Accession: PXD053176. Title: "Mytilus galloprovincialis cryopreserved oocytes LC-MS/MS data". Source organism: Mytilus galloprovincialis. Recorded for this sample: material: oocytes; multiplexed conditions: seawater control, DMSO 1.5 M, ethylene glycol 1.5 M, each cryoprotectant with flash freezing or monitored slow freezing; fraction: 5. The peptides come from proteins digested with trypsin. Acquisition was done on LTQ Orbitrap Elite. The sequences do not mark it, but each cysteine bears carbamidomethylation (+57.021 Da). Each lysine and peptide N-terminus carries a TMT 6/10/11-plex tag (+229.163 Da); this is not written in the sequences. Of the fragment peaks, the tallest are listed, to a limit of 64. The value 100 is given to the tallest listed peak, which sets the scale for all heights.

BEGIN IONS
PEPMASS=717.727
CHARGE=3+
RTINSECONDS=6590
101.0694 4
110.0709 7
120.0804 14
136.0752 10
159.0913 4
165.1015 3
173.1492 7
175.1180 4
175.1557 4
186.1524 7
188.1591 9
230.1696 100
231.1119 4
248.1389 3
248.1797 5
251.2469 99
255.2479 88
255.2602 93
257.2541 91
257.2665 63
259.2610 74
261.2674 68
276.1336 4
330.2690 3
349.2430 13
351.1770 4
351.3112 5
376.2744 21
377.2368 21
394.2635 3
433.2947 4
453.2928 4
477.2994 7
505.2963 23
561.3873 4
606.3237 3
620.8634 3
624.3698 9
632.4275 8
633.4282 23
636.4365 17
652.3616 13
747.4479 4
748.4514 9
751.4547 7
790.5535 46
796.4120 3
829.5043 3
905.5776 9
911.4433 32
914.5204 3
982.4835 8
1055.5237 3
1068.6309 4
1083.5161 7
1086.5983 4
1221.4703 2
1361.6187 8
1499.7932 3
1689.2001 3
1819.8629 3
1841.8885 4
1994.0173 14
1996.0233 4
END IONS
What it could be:
#1 FQFSGDATYN(+0.98)GKK (confidence 0.99)
Elemental formula: C90[13C]12H154N19[15N]3O28; Monoisotopic mass: 2150.1617 Da; Explained intensity: 32%; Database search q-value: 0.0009; Source protein: VWFD domain-containing protein (MGAL_10B092382A, A0A8B6HNF8); Protein's organism: Mytilus galloprovincialis; Stretches of unproven order: S4-G5, G11-K12
Fragment annotation:
101.0694,imm(Q)
120.0804,imm(F)
136.0752,imm(Y)
230.1696,whole tag
349.2430,a1
376.2744,y1
377.2368,b1
453.2928,y4++
477.2994,a2
505.2963,b2
620.8634,y7++
624.3698,a3
652.3616,b3
790.5535,y3
796.4120,b5
905.5776,y4
911.4433,b6
982.4835,b7
1055.5237,a8
1068.6309,y5
1083.5161,b8
1361.6187,b10
1499.7932,y10